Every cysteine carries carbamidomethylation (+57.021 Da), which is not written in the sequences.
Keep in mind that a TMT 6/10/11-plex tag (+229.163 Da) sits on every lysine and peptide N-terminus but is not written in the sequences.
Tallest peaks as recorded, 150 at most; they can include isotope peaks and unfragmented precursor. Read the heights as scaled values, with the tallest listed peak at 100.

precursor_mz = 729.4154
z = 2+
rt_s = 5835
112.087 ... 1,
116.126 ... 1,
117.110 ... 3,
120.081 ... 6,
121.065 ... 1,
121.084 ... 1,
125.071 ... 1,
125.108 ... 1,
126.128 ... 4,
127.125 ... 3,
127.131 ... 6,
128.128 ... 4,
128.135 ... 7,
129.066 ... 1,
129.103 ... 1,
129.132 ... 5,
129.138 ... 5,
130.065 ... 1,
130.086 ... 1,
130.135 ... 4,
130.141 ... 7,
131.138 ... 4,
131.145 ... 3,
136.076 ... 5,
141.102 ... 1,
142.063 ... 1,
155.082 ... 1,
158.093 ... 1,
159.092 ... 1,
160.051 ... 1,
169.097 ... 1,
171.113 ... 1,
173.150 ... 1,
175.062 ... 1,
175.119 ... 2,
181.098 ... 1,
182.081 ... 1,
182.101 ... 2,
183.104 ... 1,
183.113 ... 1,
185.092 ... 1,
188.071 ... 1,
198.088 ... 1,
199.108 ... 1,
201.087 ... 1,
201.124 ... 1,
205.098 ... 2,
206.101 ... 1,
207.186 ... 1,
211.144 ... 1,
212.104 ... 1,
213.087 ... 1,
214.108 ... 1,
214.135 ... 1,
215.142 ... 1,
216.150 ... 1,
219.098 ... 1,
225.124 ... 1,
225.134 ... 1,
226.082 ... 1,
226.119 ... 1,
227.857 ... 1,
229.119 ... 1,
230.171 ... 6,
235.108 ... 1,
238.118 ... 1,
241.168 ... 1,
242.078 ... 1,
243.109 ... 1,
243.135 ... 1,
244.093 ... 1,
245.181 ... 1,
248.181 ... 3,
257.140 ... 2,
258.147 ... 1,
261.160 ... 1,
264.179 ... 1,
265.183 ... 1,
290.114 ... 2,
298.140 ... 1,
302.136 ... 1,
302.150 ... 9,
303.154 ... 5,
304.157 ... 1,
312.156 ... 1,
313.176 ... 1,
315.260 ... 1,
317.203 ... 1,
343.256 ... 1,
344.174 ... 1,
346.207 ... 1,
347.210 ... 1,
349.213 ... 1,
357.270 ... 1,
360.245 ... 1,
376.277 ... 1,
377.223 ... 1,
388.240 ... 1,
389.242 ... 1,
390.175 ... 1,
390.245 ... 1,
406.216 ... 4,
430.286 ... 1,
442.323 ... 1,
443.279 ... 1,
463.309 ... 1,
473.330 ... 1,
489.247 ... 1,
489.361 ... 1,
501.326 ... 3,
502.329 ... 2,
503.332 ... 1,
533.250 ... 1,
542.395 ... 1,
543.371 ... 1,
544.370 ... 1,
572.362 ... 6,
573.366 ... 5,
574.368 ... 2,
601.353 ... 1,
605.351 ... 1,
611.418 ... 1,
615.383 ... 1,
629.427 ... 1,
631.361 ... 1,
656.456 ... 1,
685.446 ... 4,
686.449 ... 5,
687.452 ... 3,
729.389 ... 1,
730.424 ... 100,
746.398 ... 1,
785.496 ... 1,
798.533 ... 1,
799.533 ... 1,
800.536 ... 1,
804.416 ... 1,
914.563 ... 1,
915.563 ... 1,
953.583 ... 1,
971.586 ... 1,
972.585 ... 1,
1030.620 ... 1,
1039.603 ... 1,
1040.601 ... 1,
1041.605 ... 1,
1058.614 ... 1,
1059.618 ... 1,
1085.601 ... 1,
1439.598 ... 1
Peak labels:
205.098  y1
302.150  y2
317.203  b1
388.240  b2
501.326  b3
572.362  b4
685.446  b5
798.533  b6
1039.603  b9-18
360.245  a2
473.330  a3
544.370  a4
159.092  W immonium
230.171  tag ion
126.128  tag reporter
127.125  tag reporter
127.131  tag reporter
128.128  tag reporter
128.135  tag reporter
129.132  tag reporter
129.138  tag reporter
130.135  tag reporter
130.141  tag reporter
131.138  tag reporter
131.145  tag reporter
206.101  y1 M+1
389.242  b2 M+1
502.329  b3 M+1
503.332  b3 M+2
Best match: SALALIDGSVPW
Conf.: very high, 99%
PTMs: only the fixed ones | Precursor error: +2.3 ppm | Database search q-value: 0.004 | Protein match: Large ribosomal subunit protein mL39 (mRpL39, Q9VUJ0) | Protein positions: 95-106 | Protein's organism: Drosophila melanogaster | Cleavage: one end was not made by the enzyme | Order taken from the database: D7-V10

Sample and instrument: In terms of species, the sample is from Drosophila melanogaster. Experimental condition: extract: iPOND streptavidin pull-down of EdU-labelled nascent chromatin; multiplexed conditions: EdU pulse and thymidine chase replicates. The digesting enzyme was trypsin. How were the ions fragmented? By HCD.